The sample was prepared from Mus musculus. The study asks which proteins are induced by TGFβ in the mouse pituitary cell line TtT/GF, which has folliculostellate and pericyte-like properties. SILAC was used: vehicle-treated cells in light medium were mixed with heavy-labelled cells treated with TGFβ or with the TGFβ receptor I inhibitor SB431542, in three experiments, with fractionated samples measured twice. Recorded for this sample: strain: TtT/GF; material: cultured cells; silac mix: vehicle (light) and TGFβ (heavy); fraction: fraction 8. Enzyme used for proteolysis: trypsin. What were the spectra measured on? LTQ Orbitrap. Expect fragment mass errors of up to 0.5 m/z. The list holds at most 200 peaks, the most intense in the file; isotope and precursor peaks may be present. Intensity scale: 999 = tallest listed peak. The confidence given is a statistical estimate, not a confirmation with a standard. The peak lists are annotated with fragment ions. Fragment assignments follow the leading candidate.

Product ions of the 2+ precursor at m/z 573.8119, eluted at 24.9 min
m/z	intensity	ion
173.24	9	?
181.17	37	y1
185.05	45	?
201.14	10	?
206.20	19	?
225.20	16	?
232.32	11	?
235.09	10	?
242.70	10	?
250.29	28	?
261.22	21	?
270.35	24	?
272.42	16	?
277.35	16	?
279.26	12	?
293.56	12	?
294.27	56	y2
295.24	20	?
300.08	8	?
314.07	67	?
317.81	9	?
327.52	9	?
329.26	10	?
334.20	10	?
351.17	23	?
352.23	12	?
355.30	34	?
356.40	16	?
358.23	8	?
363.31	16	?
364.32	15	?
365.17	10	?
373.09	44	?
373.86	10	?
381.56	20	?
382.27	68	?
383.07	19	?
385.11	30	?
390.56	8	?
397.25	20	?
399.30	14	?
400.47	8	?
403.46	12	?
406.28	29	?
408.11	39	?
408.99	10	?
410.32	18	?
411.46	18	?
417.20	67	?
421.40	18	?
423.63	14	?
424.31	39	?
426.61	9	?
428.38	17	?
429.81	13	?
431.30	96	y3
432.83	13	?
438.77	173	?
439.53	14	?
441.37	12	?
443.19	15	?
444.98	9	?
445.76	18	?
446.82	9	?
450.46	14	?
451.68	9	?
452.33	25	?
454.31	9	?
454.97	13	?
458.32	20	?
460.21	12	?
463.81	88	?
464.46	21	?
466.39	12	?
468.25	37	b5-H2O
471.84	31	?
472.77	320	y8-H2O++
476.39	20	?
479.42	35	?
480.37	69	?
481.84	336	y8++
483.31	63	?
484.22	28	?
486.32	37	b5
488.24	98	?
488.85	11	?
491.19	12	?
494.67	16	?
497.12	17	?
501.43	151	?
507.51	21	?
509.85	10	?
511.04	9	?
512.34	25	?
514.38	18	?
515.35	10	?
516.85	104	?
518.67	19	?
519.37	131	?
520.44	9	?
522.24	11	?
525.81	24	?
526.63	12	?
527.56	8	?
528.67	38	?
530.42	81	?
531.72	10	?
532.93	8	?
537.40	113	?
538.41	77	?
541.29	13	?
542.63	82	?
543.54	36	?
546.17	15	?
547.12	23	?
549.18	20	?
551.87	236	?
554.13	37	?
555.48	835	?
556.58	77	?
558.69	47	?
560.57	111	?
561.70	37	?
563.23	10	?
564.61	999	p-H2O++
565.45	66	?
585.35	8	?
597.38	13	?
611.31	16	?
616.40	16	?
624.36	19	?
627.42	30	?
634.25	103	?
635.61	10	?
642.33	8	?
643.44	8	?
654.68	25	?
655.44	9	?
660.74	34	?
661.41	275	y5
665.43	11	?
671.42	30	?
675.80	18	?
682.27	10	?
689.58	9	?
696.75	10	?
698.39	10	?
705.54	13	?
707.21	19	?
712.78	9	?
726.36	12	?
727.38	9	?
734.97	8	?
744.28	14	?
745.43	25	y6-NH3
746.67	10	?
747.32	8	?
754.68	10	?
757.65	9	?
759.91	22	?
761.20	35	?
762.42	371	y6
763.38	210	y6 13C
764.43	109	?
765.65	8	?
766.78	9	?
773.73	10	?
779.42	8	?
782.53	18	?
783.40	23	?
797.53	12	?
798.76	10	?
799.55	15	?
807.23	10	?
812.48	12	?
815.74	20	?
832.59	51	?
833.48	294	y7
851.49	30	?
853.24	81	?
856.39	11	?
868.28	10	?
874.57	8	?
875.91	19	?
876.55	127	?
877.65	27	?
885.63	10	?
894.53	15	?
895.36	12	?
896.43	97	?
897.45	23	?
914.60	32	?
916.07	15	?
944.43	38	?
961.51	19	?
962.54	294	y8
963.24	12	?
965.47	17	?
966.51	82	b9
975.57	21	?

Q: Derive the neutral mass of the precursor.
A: Mass (neutral) 1145.609 Da, computed as (m/z − 1.00728) × 2.

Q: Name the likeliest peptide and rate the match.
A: ALEATTEHIR(+6), 99%

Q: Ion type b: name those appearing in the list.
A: b5 and b9.